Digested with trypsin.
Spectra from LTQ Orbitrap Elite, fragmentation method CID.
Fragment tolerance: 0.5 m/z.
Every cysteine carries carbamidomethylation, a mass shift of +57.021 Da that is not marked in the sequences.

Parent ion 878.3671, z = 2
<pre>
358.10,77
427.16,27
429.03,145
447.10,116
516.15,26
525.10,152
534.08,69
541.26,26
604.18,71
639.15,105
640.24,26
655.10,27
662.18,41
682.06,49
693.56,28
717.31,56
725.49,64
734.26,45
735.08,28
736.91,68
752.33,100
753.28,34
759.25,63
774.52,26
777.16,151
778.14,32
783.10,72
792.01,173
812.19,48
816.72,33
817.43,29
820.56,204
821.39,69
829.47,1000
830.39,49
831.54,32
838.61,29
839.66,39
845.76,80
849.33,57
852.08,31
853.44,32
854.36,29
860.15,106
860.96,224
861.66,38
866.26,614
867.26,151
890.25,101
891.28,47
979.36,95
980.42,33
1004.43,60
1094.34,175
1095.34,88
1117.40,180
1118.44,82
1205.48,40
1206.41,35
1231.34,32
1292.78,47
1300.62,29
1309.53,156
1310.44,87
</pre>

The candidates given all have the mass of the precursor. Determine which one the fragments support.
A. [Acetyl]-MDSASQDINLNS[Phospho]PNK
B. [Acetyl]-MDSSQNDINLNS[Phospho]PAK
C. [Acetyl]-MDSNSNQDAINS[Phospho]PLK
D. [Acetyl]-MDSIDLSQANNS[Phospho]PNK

A: [Acetyl]-MDSASQDINLNS[Phospho]PNK. For the b and y ions, the match counts are 19 for A, 3 for B, 3 for C and 10 for D.

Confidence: 99%
Peak identities: 427.16 [y4-H3PO4], 429.03 [b4-H2O], 447.10 [b4], 516.15 [b5-H2O], 525.10 [y4], 534.08 [b5], 541.26 [y5-H3PO4], 639.15 [y5], 640.24 [y5 13C], 662.18 [b6], 752.33 [y6], 753.28 [y6 13C], 759.25 [b7-H2O], 777.16 [b7], 778.14 [b7 13C], 792.01 [y14++], 829.47 [prec-H3PO4++], 849.33 [y7-NH3], 866.26 [y7], 867.26 [y7 13C], 890.25 [b8], 891.28 [b8 13C], 979.36 [y8], 980.42 [y8 13C], 1004.43 [b9], 1094.34 [y9], 1095.34 [y9 13C], 1117.40 [b10], 1118.44 [b10 13C], 1205.48 [y10-NH3], 1206.41 [y10-NH3 13C], 1231.34 [b11], 1309.53 [y11], 1310.44 [y11 13C]